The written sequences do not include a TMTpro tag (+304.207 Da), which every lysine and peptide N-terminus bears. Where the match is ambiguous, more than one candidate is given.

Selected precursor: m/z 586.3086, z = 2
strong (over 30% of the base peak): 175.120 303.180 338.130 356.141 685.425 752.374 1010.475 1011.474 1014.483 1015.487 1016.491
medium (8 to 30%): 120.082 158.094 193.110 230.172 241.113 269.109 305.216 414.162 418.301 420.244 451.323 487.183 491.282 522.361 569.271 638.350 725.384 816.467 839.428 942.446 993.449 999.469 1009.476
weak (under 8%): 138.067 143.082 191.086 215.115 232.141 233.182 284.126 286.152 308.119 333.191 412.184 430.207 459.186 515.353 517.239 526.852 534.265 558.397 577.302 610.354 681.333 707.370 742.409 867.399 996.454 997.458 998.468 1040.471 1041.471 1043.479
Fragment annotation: y1 +R at 175.120; y2 +G at 232.141; y3 +T at 333.191; y5 +SN at 534.265; y6 +F at 681.333; y7 +A at 752.374; b1 +D at 420.244; b2 +A at 491.282; b3 +F at 638.350; b4 +S at 725.384; b5 +N at 839.428; y1-NH3 at 158.094; y2-NH3 at 215.115; y4-NH3 at 430.207; y5-NH3 at 517.239; b4-H2O at 707.370; a3 at 610.354; p-H2O 2+ at 577.302; F immonium at 120.082; cleaved tag at 305.216
Best candidate: DAFSNTGR - 0.99
Modifications: only the fixed ones
Chemical formula: C43[13C]7H79N13[15N]2O17
Monoisotopic mass: 1170.5954 Da
Intensity explained: 27%
Protein: Translation initiation factor IF-3, mitochondrial (Mtif3, Q9CZD5)
Protein's organism: Mus musculus
Measured neutral mass: 1170.603 Da

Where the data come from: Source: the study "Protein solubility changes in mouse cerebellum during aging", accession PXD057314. Sample from Mus musculus. Conditions of this sample: run type: fraction series; material: cerebellum; fraction: 54. Enzyme used for proteolysis: trypsin. The instrument was Orbitrap Exploris 480, and the fragmentation method was HCD.